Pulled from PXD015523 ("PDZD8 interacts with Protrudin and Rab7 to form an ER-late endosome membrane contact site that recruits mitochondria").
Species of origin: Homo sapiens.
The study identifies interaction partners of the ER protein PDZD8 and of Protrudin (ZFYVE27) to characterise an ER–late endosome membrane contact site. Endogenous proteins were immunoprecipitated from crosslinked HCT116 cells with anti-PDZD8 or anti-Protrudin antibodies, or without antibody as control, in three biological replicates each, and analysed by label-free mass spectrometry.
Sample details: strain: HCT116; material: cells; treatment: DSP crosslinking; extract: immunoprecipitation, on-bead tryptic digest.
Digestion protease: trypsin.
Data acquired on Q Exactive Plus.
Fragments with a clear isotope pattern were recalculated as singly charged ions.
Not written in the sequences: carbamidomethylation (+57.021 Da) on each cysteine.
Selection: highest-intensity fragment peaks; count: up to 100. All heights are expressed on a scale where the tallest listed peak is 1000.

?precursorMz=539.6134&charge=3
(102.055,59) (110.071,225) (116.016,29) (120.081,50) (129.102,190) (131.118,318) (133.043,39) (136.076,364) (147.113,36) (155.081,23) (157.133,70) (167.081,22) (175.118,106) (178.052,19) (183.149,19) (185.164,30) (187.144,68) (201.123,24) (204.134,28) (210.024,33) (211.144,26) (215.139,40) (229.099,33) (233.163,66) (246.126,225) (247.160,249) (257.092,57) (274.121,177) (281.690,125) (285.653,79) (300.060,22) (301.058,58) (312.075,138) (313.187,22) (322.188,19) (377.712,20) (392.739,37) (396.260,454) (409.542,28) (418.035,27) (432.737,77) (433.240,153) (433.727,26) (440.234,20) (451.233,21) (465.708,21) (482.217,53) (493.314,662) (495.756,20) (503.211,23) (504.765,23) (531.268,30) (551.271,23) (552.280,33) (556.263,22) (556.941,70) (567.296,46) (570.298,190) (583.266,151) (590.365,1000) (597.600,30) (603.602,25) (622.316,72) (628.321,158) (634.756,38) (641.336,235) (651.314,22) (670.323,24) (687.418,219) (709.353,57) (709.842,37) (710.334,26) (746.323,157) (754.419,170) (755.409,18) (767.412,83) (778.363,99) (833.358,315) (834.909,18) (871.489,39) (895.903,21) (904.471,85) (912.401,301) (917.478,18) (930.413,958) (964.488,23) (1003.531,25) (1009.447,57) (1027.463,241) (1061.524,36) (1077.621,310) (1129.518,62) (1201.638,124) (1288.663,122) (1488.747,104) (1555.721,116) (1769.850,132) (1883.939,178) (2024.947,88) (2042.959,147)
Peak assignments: 175.12 y1 +R, 322.19 y2 +F, 482.22 y3 +C, 583.27 y4 +T, 746.32 y5 +Y, 833.36 y6 +S, 930.41 y7 +P, 465.71 y7²⁺, 1027.46 y8 +P, 396.26 b4, 493.31 b5 +P, 247.16 b5²⁺, 590.37 b6 +P, 687.42 b7 +P, 392.74 b8²⁺ +P, 912.40 y7-H2O, 1009.45 y8-H2O, 155.08 int GP, 183.15 int PL-CO, 211.14 int PL, 120.08 immonium F, 133.04 immonium C(cam), 136.08 immonium Y
Interpretation: KPLGPPPPSYTCFR, 99%
PTMs: only the fixed ones; Formula: C75H113N19O19S; Theoretical neutral mass: 1615.8181 Da; Backbone bonds with an ion: 10 of 13; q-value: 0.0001; Species: Homo sapiens; Measured neutral mass: 1615.818 Da; Order not shown by the fragments: K1-G4